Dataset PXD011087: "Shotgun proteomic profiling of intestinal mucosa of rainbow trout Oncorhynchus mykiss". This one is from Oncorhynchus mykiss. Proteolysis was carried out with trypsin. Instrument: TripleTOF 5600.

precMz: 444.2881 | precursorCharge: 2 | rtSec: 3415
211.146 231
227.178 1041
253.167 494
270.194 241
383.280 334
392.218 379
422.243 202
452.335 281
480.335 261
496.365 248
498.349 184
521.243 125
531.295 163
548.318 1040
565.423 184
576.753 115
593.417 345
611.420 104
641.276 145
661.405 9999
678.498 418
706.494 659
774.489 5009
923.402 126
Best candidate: LLLPRYL (confidence 0.50) or ILLPRYI (confidence 0.50)
Assignments (best match): 211.146 int(LP), 227.178 b(2), 531.295 y(4)-NH3, 548.318 y(4), 565.423 a(5), 593.417 b(5), 661.405 y(5), 774.489 y(6)